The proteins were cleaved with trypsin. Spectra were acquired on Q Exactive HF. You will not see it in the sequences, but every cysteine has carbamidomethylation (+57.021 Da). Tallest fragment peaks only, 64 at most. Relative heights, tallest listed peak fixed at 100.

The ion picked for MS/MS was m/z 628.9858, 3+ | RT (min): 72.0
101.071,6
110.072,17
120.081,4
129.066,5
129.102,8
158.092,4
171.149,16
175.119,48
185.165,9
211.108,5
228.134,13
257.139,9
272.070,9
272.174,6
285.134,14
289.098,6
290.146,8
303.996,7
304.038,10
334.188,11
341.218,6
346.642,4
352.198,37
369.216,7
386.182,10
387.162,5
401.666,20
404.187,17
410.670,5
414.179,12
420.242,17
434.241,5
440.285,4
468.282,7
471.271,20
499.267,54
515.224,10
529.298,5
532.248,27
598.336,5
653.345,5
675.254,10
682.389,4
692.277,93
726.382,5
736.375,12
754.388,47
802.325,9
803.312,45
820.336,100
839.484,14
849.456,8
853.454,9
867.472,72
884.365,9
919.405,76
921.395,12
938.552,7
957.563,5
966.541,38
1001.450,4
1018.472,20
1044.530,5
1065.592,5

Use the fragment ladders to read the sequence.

Charge 3+ and m/z 628.9858 put the neutral mass of the precursor at 1883.936 Da.

With water plus a proton (19.018) as the starting point, the y ladder from the C-terminus reads:
y1 175.119: +156.101 = R
y2 290.146: +115.027 = D
y3 404.187: +114.041 = N
y4 532.248: +128.061 = Q
y5 692.277: +160.029 = C(+57.02)
y6 820.336: +128.059 = Q
y7 919.405: +99.069 = V
y8 1018.472: +99.067 = V
Remainder from the last y ion to MH+: 866.47 = residues not identified by this step

We read the b series from the N-terminus, starting from a proton (1.007):
b? 352.198: +351.191 = residues not identified by this step
b? 499.267: +147.069 = F
b? 754.388: +255.121 = residues not identified by this step
b? 867.472: +113.084 = L/I
b? 966.541: +99.069 = V

Partial sequence: [gap 351.191]F[gap 255.121]LVVQCQNDR. Leu and Ile weigh the same, so both are written L.

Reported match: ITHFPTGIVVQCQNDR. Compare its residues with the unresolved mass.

The gap of 351.191 is ITH, calculated 351.191.
The gap of 255.121 is PTG, calculated 255.122.
The whole peptide comes to 1883.931 Da, against 1883.936 measured.

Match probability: 0.99
Fragment annotation: 820.34: y6, 692.28: y5, 919.41: y7, 867.47: b8, 499.27: b4, 175.12: y1, 754.39: b7, 803.31: y6-NH3, 966.54: b9, 352.20: b3, 532.25: y4, 471.27: a4, 1018.47: y8, 401.67: y6-H2O++, 404.19: y3, 110.07: Imm-H, 285.13: int(HF), 228.13: int(VQ), 736.38: b7-H2O, 334.19: b3-H2O, 515.22: y4-NH3, 675.25: y5-NH3, 386.18: y3-H2O, 802.33: y6-H2O, 257.14: int(HF-CO), 849.46: b8-H2O, 290.15: y2, 369.22: int(PTGI), 468.28: int(PTGIV), 938.55: a9, 289.10: int(QC), 101.07: Imm-Q, 387.16: y3-NH3, 434.24: b8++, 410.67: y6++, 158.09: y1-NH3, 440.29: int(IVVQ), 120.08: Imm-F, 1001.45: y8-NH3, 346.64: y5++